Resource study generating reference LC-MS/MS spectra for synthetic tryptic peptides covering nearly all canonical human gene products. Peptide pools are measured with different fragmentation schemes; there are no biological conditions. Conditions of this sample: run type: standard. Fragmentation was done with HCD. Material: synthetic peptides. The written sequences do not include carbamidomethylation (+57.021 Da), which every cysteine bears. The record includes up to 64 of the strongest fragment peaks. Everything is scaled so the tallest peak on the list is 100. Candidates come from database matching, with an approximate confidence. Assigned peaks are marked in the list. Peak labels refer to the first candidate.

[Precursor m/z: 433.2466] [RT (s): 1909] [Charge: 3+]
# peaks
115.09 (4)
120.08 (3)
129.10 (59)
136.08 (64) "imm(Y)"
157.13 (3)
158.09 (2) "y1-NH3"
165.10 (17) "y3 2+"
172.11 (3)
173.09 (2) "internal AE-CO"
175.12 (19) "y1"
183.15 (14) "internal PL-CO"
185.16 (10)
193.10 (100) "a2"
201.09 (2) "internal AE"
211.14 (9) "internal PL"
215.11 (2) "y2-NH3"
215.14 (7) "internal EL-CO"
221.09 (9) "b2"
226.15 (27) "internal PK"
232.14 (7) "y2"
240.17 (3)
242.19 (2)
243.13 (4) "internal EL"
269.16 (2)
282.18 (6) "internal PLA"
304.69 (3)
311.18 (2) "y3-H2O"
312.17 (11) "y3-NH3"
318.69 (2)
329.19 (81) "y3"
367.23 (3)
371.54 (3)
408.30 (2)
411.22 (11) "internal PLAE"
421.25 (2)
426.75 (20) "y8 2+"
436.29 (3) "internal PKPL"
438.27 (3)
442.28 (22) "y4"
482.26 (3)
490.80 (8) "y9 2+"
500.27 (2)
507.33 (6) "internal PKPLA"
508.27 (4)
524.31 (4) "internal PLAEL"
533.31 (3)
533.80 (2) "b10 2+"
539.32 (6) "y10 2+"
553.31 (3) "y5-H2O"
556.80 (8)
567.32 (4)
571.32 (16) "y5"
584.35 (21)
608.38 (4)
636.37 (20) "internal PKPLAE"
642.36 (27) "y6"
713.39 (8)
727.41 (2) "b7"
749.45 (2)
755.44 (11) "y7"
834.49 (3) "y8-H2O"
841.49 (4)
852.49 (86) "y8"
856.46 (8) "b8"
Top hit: GYPKPLAELPGR (0.99)
Modifications: none; Explained intensity: 79%; Backbone bonds with an ion: 10 of 11; Measured neutral mass: 1296.718 Da